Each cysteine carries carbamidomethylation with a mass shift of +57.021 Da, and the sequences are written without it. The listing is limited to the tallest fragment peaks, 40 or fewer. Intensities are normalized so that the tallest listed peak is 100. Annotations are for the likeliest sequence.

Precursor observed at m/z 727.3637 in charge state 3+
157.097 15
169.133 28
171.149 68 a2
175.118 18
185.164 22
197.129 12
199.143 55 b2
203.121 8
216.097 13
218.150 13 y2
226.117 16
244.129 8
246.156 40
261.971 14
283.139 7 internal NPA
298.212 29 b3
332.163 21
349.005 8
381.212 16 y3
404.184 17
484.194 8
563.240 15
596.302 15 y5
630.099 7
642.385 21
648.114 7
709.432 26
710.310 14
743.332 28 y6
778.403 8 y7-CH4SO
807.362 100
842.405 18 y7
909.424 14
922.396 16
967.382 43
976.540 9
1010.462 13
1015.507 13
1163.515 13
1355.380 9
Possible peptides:
- VVVVGNPANTNCLVM[+15.9949]SQYAK, 90%
Modified residues: oxidation on M15; Molecular formula: C93H154N26O30S2; Monoisotopic mass: 2179.0766 Da; Precursor mass error: -3.3 ppm; Matched intensity: 31%; Protein: Malate dehydrogenase (TRIADDRAFT_63987, B3S0L5); Position in protein: 193-212

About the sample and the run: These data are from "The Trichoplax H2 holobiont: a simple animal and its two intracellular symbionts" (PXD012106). Sample: Trichoplax sp. H2. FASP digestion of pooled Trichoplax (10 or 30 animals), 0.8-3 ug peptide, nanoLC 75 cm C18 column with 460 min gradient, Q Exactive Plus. Sample conditions: material: whole animals. The protein sample was treated with trypsin for digestion. Fragmentation by HCD.